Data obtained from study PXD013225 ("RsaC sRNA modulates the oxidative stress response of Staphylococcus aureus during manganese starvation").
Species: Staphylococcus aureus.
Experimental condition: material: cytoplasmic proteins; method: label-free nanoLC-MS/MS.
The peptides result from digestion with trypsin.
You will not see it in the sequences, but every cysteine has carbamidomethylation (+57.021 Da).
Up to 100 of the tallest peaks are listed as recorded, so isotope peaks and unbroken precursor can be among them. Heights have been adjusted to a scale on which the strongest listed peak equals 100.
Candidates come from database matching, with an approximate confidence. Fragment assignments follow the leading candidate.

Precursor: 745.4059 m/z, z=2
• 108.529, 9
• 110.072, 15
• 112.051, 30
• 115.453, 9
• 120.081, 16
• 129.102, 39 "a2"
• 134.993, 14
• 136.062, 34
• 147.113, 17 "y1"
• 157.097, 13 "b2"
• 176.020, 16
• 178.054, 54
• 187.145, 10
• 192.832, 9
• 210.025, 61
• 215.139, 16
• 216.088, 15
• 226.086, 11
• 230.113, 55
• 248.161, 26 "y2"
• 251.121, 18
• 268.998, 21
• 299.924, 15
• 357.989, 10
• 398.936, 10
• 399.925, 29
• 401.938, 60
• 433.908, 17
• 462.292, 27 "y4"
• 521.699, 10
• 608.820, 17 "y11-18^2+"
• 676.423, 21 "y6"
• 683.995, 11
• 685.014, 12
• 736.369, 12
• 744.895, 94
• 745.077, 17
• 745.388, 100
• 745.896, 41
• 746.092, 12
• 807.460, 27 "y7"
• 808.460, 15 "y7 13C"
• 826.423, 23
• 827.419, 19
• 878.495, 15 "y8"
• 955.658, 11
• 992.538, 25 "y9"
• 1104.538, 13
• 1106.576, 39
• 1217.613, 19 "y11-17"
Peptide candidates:
  VGVQNNAMTITLTK (firm)
Modified residues: none
Error: +0.2 ppm
Explained intensity: 21%
Backbone bonds with an ion: 8 of 13
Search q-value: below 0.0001
Precursor neutral mass: 1488.797 Da
Stretches of unproven order: V1-G2, V3-N5, T9-I10, T11-L12